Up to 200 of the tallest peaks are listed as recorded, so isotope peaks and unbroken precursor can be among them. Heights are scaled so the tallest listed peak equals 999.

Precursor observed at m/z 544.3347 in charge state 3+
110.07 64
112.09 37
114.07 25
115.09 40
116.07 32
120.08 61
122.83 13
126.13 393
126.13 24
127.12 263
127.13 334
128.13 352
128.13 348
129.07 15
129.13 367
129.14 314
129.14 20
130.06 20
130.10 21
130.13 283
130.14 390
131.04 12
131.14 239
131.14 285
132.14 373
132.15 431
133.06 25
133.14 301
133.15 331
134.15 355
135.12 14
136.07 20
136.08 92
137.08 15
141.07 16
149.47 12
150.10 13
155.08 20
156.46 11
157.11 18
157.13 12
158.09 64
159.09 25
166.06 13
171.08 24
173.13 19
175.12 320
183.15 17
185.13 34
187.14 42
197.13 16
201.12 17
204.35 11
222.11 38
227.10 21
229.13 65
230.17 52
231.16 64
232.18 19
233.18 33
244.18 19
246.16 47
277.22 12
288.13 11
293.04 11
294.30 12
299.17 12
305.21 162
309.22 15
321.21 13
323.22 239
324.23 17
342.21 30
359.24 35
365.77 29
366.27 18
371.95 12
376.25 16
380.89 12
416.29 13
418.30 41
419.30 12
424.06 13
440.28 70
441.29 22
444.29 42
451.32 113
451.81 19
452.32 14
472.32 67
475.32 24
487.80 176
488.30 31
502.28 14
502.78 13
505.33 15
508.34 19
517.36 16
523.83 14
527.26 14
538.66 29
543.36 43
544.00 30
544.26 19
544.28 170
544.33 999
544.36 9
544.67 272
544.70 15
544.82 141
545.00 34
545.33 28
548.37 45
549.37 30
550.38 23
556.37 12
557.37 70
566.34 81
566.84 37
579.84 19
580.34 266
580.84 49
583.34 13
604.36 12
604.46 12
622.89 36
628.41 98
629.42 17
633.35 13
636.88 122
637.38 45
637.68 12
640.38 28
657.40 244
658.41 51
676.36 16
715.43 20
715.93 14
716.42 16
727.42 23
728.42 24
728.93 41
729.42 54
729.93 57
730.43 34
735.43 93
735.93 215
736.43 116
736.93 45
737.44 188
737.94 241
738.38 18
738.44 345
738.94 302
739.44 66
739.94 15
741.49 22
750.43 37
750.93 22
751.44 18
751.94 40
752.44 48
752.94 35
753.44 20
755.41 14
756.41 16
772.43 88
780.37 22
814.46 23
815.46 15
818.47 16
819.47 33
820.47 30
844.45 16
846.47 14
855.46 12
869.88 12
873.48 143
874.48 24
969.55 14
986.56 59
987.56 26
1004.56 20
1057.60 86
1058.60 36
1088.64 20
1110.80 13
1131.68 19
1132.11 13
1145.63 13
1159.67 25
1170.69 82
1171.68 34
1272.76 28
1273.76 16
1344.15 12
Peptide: [TMTpro]-RIALTDNALIAR
Match probability: 99%
Modifications: a TMTpro tag on the N-terminus | Elemental formula: C65[13C]7H128N20[15N]2O20 | Error: -1.7 ppm | Share of listed intensity explained: 67% | Bonds covered: 11 of 11 | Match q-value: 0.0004 | From protein: Large ribosomal subunit protein uL30 (RPL7, P18124) | Location: 166-177 | Organism: Homo sapiens | Precursor neutral mass: 1629.982 Da | Order taken from the database: none
Assigned peaks: 112.09: imm R-NH3; 126.13: tag reporter; 126.13: tag reporter; 127.12: tag reporter; 127.13: tag reporter; 128.13: tag reporter; 128.13: tag reporter; 129.13: tag reporter; 129.14: tag reporter; 129.14: tag reporter; 130.13: tag reporter; 130.14: tag reporter; 131.14: tag reporter; 131.14: tag reporter; 132.14: tag reporter; 132.15: tag reporter; 133.14: tag reporter; 133.15: tag reporter; 134.15: tag reporter; 157.11: y1-H2O; 157.13: IA-CO internal; 158.09: y1-NH3; 175.12: y1; 185.13: IA internal; 229.13: y2-NH3; 231.16: b1 2+; 246.16: y2; 299.17: NAL internal; 305.21: cleaved tag; 323.22: b3 2+; 342.21: y3-NH3; 359.24: y3; 472.32: y4; 487.80: b6 2+; 488.30: b6 2+ M+1; 538.66: prec-NH3 3+; 544.33: prec 3+; 544.67: prec 3+ M+1; 545.00: prec 3+ M+2; 557.37: b2-NH3; 580.34: b8 2+; 580.84: b8 2+ M+1; 628.41: b3-NH3; 629.42: b3-NH3 M+1; 636.88: b9 2+; 637.38: b9 2+ M+1; 640.38: y6-NH3; 657.40: y6; 658.41: y6 M+1; 741.49: b4-NH3; 755.41: y7-NH3; 772.43: y7; 855.46: y8-H2O; 873.48: y8; 874.48: y8 M+1; 986.56: y9; 987.56: y9 M+1; 1057.60: y10; 1058.60: y10 M+1; 1088.64: b7; 1131.68: a8; 1159.67: b8; 1170.69: y11; 1171.68: y11 M+1; 1272.76: b9; 1273.76: b9 M+1

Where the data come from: The sample was obtained from Homo sapiens. The peptides result from digestion with trypsin. MS2 spectra: HCD, acquired on Orbitrap Exploris 480.